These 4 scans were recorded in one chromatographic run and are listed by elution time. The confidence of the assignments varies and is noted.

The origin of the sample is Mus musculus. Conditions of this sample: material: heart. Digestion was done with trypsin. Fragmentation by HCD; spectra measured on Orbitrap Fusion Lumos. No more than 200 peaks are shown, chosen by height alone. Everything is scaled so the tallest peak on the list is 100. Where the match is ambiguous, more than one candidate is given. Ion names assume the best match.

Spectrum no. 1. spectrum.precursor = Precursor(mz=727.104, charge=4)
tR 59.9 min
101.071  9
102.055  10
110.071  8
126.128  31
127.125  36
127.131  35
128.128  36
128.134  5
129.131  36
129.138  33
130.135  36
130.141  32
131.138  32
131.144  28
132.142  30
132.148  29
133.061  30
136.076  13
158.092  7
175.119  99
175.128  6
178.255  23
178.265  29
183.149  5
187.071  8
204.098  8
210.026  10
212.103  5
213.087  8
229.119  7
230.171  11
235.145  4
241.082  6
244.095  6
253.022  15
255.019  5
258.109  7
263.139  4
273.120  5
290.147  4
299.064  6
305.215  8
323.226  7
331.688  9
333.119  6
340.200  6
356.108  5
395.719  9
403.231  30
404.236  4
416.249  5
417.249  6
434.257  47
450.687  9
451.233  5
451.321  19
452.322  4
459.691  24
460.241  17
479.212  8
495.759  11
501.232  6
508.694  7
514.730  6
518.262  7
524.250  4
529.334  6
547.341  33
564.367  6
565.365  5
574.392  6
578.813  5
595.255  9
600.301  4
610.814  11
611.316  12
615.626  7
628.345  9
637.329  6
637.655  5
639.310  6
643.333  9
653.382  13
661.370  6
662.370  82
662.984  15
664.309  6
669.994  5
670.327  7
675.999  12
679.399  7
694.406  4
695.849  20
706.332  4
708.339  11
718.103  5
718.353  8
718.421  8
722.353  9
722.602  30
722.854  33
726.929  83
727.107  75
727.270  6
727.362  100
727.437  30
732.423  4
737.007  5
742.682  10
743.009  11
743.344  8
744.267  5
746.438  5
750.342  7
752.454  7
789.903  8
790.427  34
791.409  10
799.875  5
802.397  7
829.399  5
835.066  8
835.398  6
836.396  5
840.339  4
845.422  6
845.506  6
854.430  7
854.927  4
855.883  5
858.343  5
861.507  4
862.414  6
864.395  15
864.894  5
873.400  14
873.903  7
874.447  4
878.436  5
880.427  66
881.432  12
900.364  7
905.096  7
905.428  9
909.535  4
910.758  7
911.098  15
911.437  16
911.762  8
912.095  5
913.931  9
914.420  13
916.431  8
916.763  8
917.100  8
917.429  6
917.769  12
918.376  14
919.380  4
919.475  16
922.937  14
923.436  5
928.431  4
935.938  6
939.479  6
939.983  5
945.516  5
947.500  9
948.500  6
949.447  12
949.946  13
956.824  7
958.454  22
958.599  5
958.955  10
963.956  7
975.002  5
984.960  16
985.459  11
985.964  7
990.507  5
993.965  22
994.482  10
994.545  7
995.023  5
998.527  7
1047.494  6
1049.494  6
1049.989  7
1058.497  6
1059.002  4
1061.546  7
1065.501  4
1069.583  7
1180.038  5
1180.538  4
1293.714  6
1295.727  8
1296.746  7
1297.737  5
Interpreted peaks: y1 +R 175.119 | y2 +D 290.147 | y3 +L 403.231 | y4 +D 518.262 | y7 +PQH 880.427 | y9 2+ +RD[+37.9469] 595.255 | y14 2+ 873.400 | y15 2+ +V 922.937 | y15 3+ 615.626 | y16 2+ +A 958.454 | y16 3+ 639.310 | y17 2+ +A 993.965 | y17 3+ 662.984 | y18 2+ +E 1058.497 | y20 2+ +DQ 1180.038 | b1 +[+304.2071]-E 434.257 | b2 +I 547.341 | b3 +D 662.370 | b4 +Q 790.427 | b5 +E 919.475 | b6 +A 990.507 | b7 +A 1061.546 | b19 3+ 835.066 | b21 3+ +LD 911.098 | y1-NH3 158.092 | y2-NH3 273.120 | y4-NH3 501.232 | y7-H2O 862.414 | y8-NH3 2+ 508.694 | y12-H2O 2+ 750.342 | y13-H2O 2+ 799.875 | y14-H2O 2+ 864.395 | y15-H2O 2+ 913.931 | y15-NH3 2+ 914.420 | y16-H2O 2+ 949.447 | y17-H2O 2+ 984.960 | y18-H2O 2+ 1049.494 | b2-H2O 529.334 | precursor-H2O 4+ 722.602 | precursor-NH3 4+ 722.854 | precursor 4+ 727.107 | ID internal 229.119 | DQ internal 244.095 | QE internal 258.109 | imm(Q) 101.071 | imm(E) 102.055 | imm(H) 110.071 | tag ion 305.215 | reporter ion 126.128 | reporter ion 127.125 | reporter ion 127.131 | reporter ion 128.128 | reporter ion 128.134 | reporter ion 129.131 | reporter ion 129.138 | reporter ion 130.135 | reporter ion 130.141 | reporter ion 131.138 | reporter ion 131.144 | reporter ion 132.142 | reporter ion 132.148 | y3 isotope 404.236 | precursor 4+ isotope 727.362 | b19 3+ isotope 835.398 | y14-H2O 2+ isotope 864.894 | y14 2+ isotope 873.903 | y7 isotope 881.432 | b21 3+ isotope 911.437 | y15 2+ isotope 923.436 | y16-H2O 2+ isotope 949.946 | y16 2+ isotope 958.955 | y17-H2O 2+ isotope 985.459 | y17-H2O 2+ 2nd isotope 985.964 | y18-H2O 2+ isotope 1049.989 | y18 2+ isotope 1059.002 | y20 2+ isotope 1180.538
Best candidate: [+304.2071]-EIDQEAAVEVSQLRDPQHDLDR, carrying a calcium ion in place of two protons (+37.947 Da) at an undetermined site
Assignment confidence: fairly high
Species: Mus musculus

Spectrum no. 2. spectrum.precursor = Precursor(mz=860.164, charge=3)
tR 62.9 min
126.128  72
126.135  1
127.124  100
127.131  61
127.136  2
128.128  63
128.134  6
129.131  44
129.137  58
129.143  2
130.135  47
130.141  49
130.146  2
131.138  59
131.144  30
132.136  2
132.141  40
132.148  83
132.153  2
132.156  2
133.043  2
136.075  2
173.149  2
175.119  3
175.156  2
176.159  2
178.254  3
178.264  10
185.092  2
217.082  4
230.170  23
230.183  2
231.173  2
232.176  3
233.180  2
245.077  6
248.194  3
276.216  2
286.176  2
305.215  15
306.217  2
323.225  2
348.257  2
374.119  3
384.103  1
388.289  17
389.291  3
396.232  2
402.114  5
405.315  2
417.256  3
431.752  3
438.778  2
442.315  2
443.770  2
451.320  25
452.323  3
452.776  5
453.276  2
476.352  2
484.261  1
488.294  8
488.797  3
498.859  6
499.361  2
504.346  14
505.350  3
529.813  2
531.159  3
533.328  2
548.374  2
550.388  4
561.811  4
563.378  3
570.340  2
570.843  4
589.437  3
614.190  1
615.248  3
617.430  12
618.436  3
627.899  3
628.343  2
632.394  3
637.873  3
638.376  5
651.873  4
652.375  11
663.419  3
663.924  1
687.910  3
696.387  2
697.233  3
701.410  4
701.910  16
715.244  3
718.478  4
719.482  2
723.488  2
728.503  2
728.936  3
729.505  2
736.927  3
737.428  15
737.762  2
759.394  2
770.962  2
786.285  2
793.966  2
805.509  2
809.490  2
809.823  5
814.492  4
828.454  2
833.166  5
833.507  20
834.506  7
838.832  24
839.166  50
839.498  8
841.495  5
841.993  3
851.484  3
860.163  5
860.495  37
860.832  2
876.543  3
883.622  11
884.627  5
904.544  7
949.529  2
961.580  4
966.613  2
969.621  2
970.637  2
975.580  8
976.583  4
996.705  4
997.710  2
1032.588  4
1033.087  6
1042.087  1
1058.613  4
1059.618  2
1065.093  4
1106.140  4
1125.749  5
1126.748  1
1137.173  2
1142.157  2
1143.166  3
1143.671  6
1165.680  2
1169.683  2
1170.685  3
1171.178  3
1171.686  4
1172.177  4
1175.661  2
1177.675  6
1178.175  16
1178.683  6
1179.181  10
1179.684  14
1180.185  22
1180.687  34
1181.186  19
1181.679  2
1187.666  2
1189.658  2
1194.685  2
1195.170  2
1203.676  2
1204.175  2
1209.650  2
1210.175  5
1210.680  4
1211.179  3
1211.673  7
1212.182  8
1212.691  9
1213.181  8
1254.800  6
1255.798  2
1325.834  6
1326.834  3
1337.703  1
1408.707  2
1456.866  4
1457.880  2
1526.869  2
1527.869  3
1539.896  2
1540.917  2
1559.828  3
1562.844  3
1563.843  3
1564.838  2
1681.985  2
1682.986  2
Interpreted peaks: y1 +K[+304.2071] 451.320 | y2 +K[+304.2071] 883.622 | y2 2+ 442.315 | y3 +L 996.705 | y3 2+ 498.859 | y4 +E 1125.749 | y4 2+ 563.378 | y5 +E 1254.800 | y5 2+ 627.899 | y6 +A 1325.834 | y6 2+ 663.419 | y7 +M 1456.866 | y7 2+ 728.936 | b2 +K[+304.2071]A 504.346 | b3 +I 617.430 | b4 +T 718.478 | b5 +D 833.507 | b5 2+ 417.256 | b6 +A 904.544 | b6 2+ 452.776 | b7 +A 975.580 | b7 2+ 488.294 | b8 2+ +M[+15.9949] 561.811 | y10-CH4SO 1681.985 | b6-H2O 2+ 443.770 | b8-CH4SO 1058.613 | b9-CH4SO 1189.658 | a1 405.315 | a2 476.352 | a3 589.437 | a5 805.509 | a6 876.543 | precursor-CH4SO 3+ 838.832 | precursor 3+ 860.163 | AIT internal 286.176 | tag ion 305.215 | reporter ion 126.128 | reporter ion 126.135 | reporter ion 127.124 | reporter ion 127.131 | reporter ion 127.136 | reporter ion 128.128 | reporter ion 128.134 | reporter ion 129.131 | reporter ion 129.137 | reporter ion 129.143 | reporter ion 130.135 | reporter ion 130.141 | reporter ion 130.146 | reporter ion 131.138 | reporter ion 131.144 | reporter ion 132.136 | reporter ion 132.141 | reporter ion 132.148 | reporter ion 132.153 | tag ion isotope 306.217 | y1 isotope 452.323 | b6 2+ isotope 453.276 | b7 2+ isotope 488.797 | y3 2+ isotope 499.361 | b2 isotope 505.350 | b3 isotope 618.436 | y6 2+ isotope 663.924 | b4 isotope 719.482 | b5 isotope 834.506 | precursor-CH4SO 3+ isotope 839.166 | precursor-CH4SO 3+ 2nd isotope 839.498 | y2 isotope 884.627 | b7 isotope 976.583 | y3 isotope 997.710 | b8-CH4SO isotope 1059.618 | y4 isotope 1126.748 | y5 isotope 1255.798 | y6 isotope 1326.834 | y7 isotope 1457.880 | y10-CH4SO isotope 1682.986
Best candidate: K[+304.2071]AITDAAM[+15.9949]MAEELK[+304.2071]K[+304.2071]
Assignment confidence: fairly high
Theoretical neutral mass: 2577.4692 Da
Order taken from the database: K1-A2

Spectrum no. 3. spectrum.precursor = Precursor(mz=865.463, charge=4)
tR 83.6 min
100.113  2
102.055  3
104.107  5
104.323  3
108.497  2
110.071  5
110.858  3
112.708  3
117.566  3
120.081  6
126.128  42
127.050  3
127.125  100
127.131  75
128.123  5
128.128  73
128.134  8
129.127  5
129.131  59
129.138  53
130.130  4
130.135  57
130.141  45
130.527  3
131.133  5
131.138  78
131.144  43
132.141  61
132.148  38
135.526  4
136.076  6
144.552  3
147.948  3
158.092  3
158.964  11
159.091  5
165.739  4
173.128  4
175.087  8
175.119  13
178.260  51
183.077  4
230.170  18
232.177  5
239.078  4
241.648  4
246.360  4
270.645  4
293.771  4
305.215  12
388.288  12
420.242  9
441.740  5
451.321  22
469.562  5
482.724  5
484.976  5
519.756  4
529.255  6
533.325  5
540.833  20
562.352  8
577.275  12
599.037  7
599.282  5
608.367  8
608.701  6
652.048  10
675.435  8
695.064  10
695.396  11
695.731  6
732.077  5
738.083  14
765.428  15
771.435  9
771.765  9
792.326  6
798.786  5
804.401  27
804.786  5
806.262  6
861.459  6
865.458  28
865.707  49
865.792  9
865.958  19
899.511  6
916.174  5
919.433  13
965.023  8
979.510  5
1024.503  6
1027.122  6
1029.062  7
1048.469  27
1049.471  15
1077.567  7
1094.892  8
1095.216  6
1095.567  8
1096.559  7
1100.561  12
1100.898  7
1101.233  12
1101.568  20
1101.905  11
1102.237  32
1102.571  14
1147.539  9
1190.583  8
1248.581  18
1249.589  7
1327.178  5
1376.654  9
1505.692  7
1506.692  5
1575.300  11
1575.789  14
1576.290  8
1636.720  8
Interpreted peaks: y1 +R 175.119 | y4 +AW[+15.9949]E 577.275 | y6 +NL 804.401 | y7 +D 919.433 | y8 +E 1048.469 | y9 +V 1147.539 | y10 +T 1248.581 | y11 +Q 1376.654 | y12 +E 1505.692 | y13 +M 1636.720 | b1 +[+304.2071]-D 420.242 | b4 2+ +K[+304.2071]LD 540.833 | b7 3+ +K[+304.2071]YF 608.367 | b8 3+ +M 652.048 | b9 3+ +E 695.064 | b11 3+ +QT 771.435 | b19 3+ 1095.567 | y1-NH3 158.092 | precursor 4+ 865.458 | imm(E) 102.055 | imm(F) 120.081 | imm(Y) 136.076 | imm(W) 159.091 | tag ion 305.215 | reporter ion 126.128 | reporter ion 127.125 | reporter ion 127.131 | reporter ion 128.123 | reporter ion 128.128 | reporter ion 128.134 | reporter ion 129.127 | reporter ion 129.131 | reporter ion 129.138 | reporter ion 130.130 | reporter ion 130.135 | reporter ion 130.141 | reporter ion 131.133 | reporter ion 131.138 | reporter ion 131.144 | reporter ion 132.141 | reporter ion 132.148 | b7 3+ isotope 608.701 | b9 3+ isotope 695.396 | b9 3+ 2nd isotope 695.731 | b11 3+ isotope 771.765 | precursor 4+ isotope 865.707 | precursor 4+ 2nd isotope 865.958 | y8 isotope 1049.471 | y10 isotope 1249.589 | y12 isotope 1506.692
Best candidate: [+304.2071]-DK[+304.2071]LDK[+304.2071]YFMEQTVEDNLAW[+15.9949]ER
Assignment confidence: medium

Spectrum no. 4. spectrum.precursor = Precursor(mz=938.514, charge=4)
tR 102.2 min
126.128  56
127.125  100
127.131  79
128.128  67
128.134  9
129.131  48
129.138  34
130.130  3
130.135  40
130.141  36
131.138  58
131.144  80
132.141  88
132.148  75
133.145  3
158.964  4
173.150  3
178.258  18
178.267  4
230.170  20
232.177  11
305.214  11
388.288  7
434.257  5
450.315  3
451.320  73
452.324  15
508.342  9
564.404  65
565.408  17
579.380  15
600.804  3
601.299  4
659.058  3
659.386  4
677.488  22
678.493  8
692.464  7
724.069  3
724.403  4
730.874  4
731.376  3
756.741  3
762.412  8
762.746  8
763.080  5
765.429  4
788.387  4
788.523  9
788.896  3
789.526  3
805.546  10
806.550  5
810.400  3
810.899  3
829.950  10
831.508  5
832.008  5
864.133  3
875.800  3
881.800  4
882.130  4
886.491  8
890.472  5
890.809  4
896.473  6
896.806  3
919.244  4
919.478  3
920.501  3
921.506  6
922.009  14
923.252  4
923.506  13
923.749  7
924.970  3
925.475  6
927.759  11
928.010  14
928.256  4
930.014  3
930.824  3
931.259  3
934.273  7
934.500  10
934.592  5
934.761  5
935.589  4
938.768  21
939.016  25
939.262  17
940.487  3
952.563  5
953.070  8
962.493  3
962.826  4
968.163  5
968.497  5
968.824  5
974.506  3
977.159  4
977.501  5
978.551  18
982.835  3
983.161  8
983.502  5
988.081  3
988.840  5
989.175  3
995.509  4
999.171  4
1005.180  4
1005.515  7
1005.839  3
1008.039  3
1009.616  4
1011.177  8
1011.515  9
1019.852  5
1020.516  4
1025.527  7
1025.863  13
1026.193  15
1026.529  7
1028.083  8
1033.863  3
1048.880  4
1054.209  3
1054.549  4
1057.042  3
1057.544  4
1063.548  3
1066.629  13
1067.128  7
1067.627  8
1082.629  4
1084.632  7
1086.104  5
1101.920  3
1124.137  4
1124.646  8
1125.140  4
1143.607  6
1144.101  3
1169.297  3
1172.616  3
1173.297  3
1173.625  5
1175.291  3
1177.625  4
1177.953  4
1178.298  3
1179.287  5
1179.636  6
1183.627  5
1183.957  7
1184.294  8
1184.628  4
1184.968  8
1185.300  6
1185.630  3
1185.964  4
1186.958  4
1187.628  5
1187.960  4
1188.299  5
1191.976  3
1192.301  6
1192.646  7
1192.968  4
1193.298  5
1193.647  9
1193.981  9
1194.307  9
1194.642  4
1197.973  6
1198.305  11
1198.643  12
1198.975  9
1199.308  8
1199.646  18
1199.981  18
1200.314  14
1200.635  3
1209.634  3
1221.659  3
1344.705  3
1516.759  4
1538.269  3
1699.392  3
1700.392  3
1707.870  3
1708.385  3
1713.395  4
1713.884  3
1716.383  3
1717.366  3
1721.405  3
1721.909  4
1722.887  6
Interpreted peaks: y1 +K[+304.2071] 451.320 | y2 +I 564.404 | y3 +I 677.488 | y4 +Q 805.546 | y11 2+ 810.400 | y17 3+ 890.472 | y19 3+ +SE 962.493 | b1 +[+304.2071]-E 434.257 | b4 +K[+304.2071]SE 1082.629 | b6 2+ +FK[+304.2071] 831.508 | b8 2+ +LE 952.563 | b10 2+ +LD 1066.629 | b11 2+ +D 1124.137 | b17 3+ 982.835 | b18 3+ +Q 1025.527 | y4-NH3 788.523 | y7-NH3 2+ 600.804 | tag ion 305.214 | reporter ion 126.128 | reporter ion 127.125 | reporter ion 127.131 | reporter ion 128.128 | reporter ion 128.134 | reporter ion 129.131 | reporter ion 129.138 | reporter ion 130.130 | reporter ion 130.135 | reporter ion 130.141 | reporter ion 131.138 | reporter ion 131.144 | reporter ion 132.141 | reporter ion 132.148 | reporter ion 133.145 | y1 isotope 452.324 | y2 isotope 565.408 | y7-NH3 2+ isotope 601.299 | y3 isotope 678.493 | y4-NH3 isotope 789.526 | y4 isotope 806.550 | y11 2+ isotope 810.899 | b6 2+ isotope 832.008 | y17 3+ isotope 890.809 | b8 2+ isotope 953.070 | y19 3+ isotope 962.826 | b17 3+ isotope 983.161 | b17 3+ 2nd isotope 983.502 | b18 3+ isotope 1025.863 | b18 3+ 2nd isotope 1026.193 | b18 3+ 3rd isotope 1026.529 | b10 2+ isotope 1067.128 | b10 2+ 2nd isotope 1067.627 | b11 2+ isotope 1124.646 | b11 2+ 2nd isotope 1125.140
Best candidate: [+304.2071]-EK[+304.2071]SEFK[+304.2071]LELDDVTSNMEQIIK[+304.2071] + a calcium ion in place of two protons (+37.947 Da) (site open)
Assignment confidence: fairly high